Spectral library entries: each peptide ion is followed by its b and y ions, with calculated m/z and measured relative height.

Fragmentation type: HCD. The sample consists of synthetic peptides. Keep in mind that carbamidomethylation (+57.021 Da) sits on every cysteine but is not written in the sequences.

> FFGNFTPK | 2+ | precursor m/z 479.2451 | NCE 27
147.113 10 y1
244.166 230 y2
295.144 140 b2
345.213 50 y3
352.166 10 b3
405.711 40 y7^2+
492.282 20 y4
606.325 40 y5
663.346 999 y6
810.414 320 y7

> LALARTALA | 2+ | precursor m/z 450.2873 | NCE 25
185.128 470 b2
203.139 100 y2
298.213 60 b3
313.703 40 b6^2+
349.221 130 b7^2+
358.227 120 y7^2+
393.745 10 y8^2+
405.763 60 b8^2+
525.351 20 b5
531.325 70 y5
602.362 340 y6
626.398 100 b6
697.436 410 b7
715.446 999 y7
786.483 360 y8
810.520 120 b8

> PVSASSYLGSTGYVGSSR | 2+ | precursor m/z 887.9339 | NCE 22
175.119 20 y1
197.128 180 b2
284.160 120 b3
355.198 110 b4
406.204 270 y4
442.230 120 b5
505.273 90 y5
529.262 30 b6
692.325 190 b7
725.358 220 y7
789.873 130 y16^2+
805.409 330 b8
826.405 170 y8
862.430 30 b9
913.437 250 y9
949.463 40 b10
970.459 999 y10
1050.510 40 b11
1083.543 430 y11
1246.606 230 y12
1270.595 70 b13
1333.638 230 y13
1369.663 150 b14
1420.670 230 y14
1491.707 80 y15
1578.740 330 y16

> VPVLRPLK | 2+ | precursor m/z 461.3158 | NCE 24
147.113 30 y1
197.128 70 b2
296.197 20 b3
357.250 10 y3
363.255 20 y6^2+
411.782 999 y7^2+
513.351 20 y4
565.382 10 b5
626.435 80 y5
725.503 140 y6
775.519 20 b7
822.556 70 y7

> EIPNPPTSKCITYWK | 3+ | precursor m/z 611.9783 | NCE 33
147.113 80 y1
243.134 70 b2
333.192 100 y2
435.713 10 y6^2+
496.255 40 y3
499.760 10 y7^2+
543.276 10 y8^2+
593.800 20 y9^2+
597.303 70 y4
642.326 160 y10^2+
690.853 999 y11^2+
710.387 30 y5
747.874 70 y12^2+
796.401 90 y13^2+
870.418 50 y6
1085.545 20 y8
1186.593 20 y9
1283.645 50 y10
1380.698 40 y11

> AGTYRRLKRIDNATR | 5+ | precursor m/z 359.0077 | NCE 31
175.119 599 y1
276.167 799 y2
347.204 466 y3
414.918 599 y10^3+
461.247 999 y4
482.276 466 b12^3+
487.281 133 y8^2+
543.823 200 y9^2+
576.274 133 y5

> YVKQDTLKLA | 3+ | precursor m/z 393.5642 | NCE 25
203.139 197 y2
222.663 16 y4^2+
260.150 16 b4^2+
263.139 147 b2
273.186 33 y5^2+
317.663 115 b5^2+
331.234 246 y3
368.187 49 b6^2+
391.234 33 b3
444.318 311 y4
458.777 999 y8^2+
488.777 16 b8^2+
508.311 884 y9^2+
519.293 49 b4
545.366 82 y5
634.320 65 b5
660.393 82 y6
735.367 33 b6
788.451 115 y7
848.451 33 b7

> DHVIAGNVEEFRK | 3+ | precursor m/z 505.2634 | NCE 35
127.050 20 b2^2+
147.113 50 y1
225.645 20 y3^2+
253.093 999 b2
268.645 20 b5^2+
290.166 20 y4^2+
297.156 30 b6^2+
303.214 40 y2
352.162 709 b3
354.177 20 b7^2+
354.687 60 y5^2+
403.711 10 b8^2+
404.222 90 y6^2+
450.282 320 y3
461.243 50 y7^2+
465.246 310 b4
489.754 70 y8^2+
525.272 130 y9^2+
536.283 240 b5
579.325 549 y4
581.814 90 y10^2+
593.304 280 b6
631.349 50 y11^2+
707.347 410 b7
708.367 899 y5
806.416 60 b8
807.436 170 y6
921.479 30 y7
978.500 80 y8
1049.537 130 y9

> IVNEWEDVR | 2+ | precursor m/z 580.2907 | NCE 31
175.119 190 y1
213.160 519 b2
274.187 569 y2
327.203 70 b3
389.214 80 y3
474.215 10 y7^2+
518.257 160 y4
704.336 390 y5
833.379 210 y6
947.422 999 y7
1046.490 170 y8

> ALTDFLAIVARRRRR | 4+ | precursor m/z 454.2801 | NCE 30
175.119 30 y1
185.128 70 b2
422.950 20 y10^3+
471.972 140 y11^3+
510.315 150 y12^3+
543.997 999 y13^3+
547.334 70 b14^3+
577.379 20 y9^2+
581.692 90 y14^3+

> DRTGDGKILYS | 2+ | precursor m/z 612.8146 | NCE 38
106.050 17 y1
269.113 796 y2
272.135 186 b2
365.678 220 b7^2+
373.183 51 b3
382.197 34 y3
422.220 999 b8^2+
430.204 169 b4
478.762 390 b9^2+
545.231 847 b5
555.301 34 y10^2+
560.293 51 b10^2+
602.253 457 b6
730.348 965 b7
843.432 356 b8
956.516 135 b9

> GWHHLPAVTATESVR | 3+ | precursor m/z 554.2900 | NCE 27
175.119 70 y1
244.108 20 b2
274.187 30 y2
296.158 70 y5^2+
316.159 40 b5^2+
331.677 30 y6^2+
361.219 160 y3
364.685 130 b6^2+
381.167 60 b3
382.201 70 y7^2+
400.204 509 b7^2+
449.738 460 b8^2+
467.254 40 y9^2+
490.262 320 y4
500.262 330 b9^2+
515.780 110 y10^2+
518.226 110 b4
535.780 120 b10^2+
572.322 20 y11^2+
586.304 50 b11^2+
591.310 919 y5
631.310 480 b5
662.347 719 y6
709.381 50 y13^2+
728.363 10 b6
763.394 999 y7
799.400 360 b7
862.463 140 y8
898.468 240 b8
933.500 50 y9
999.516 30 b9
1030.553 50 y10

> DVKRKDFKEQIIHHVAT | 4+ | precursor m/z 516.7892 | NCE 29
120.066 680 y1
191.103 230 y2
215.103 44 b2
290.171 22 y3
314.200 55 b5^2+
371.714 88 b6^2+
425.567 22 b10^3+
427.230 55 y4
441.579 44 y11^3+
445.248 55 b7^2+
463.261 99 b11^3+
500.956 33 b12^3+
509.296 88 b8^2+
546.642 670 b13^3+
564.289 143 y5
573.817 44 b9^2+
592.329 999 b14^3+
617.351 99 y15^3+
625.351 373 b15^3+
637.846 154 b10^2+
649.030 505 b16^3+
677.373 99 y6
694.388 187 b11^2+
742.421 132 b6
750.930 110 b12^2+
819.460 746 b13^2+
887.989 77 b14^2+